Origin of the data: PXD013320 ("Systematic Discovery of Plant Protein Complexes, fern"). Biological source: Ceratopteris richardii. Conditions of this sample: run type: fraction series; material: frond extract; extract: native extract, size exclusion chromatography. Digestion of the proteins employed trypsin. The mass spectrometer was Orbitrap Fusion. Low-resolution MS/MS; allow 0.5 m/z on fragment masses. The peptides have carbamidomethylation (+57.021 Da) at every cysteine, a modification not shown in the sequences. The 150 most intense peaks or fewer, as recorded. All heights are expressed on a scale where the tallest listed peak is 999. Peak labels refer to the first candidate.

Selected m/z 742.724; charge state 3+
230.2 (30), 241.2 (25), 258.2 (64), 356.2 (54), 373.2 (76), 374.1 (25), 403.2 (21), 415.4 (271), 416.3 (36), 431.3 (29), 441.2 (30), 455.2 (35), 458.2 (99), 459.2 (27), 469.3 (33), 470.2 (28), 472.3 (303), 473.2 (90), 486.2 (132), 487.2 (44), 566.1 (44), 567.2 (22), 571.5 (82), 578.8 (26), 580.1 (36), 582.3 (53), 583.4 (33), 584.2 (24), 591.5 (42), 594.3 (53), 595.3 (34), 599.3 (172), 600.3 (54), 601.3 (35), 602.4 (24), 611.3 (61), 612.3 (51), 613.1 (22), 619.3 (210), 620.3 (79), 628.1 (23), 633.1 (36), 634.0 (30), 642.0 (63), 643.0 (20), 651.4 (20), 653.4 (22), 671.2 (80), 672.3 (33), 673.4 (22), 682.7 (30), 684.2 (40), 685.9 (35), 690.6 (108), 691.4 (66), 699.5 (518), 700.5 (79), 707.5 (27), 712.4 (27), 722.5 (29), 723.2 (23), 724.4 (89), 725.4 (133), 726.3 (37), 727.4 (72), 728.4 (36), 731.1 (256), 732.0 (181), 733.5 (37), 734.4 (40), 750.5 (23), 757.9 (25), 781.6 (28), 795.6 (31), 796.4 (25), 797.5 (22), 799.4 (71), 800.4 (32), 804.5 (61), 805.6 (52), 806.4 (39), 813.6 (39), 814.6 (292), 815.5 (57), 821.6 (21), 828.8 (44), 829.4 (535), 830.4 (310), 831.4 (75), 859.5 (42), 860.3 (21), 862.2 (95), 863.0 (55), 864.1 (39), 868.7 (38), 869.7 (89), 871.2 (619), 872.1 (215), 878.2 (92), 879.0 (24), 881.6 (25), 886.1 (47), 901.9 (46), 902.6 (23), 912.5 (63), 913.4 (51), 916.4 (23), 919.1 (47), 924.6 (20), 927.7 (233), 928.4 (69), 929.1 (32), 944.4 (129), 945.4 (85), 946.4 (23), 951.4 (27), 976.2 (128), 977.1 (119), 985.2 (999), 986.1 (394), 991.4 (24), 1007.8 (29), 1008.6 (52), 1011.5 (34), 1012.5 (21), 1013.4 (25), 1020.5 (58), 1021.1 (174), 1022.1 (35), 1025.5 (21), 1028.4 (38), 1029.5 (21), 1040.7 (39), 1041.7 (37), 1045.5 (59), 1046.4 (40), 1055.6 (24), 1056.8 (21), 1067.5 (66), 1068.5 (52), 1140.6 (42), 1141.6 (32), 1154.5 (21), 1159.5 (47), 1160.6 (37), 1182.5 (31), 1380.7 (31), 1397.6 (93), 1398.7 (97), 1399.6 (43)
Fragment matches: 258.2 is b2+; 373.2 is b3+; 374.1 is b3+ isotope; 415.4 is y7++; 458.2 is a4+; 472.3 is y4+; 473.2 is y4+ isotope; 486.2 is b4+; 487.2 is b4+ isotope; 571.5 is y10-H2O++; 599.3 is b5+; 600.3 is b5+ isotope; 619.3 is y5+; 620.3 is y5+ isotope; 690.6 is b13-H2O++; 699.5 is b13++; 727.4 is b6+; 728.4 is b6+ isotope; 814.6 is y15++; 829.4 is y7+; 830.4 is y7+ isotope; 862.2 is y16-H2O++; 871.2 is y16++; 878.2 is b16++; 927.7 is y17++; 944.4 is y8+; 945.4 is y8+ isotope; 976.2 is y18-H2O++; 985.2 is y18++; 1045.5 is y9+; 1046.4 is y9+ isotope; 1067.5 is b10+; 1068.5 is b10+ isotope; 1159.5 is y10+; 1160.6 is y10+ isotope; 1397.6 is b13+; 1398.7 is b13+ isotope
Interpretation: WADIIKPGSVNTDPIFPNNK
Probability: 99%
Modified residues: none
Matched intensity: 54%
Cleavages seen: 11 of 19
Measured neutral mass: 2225.150 Da
Residues the ladder does not order: W1-A2, P7-V10, P14-I15, P17-K20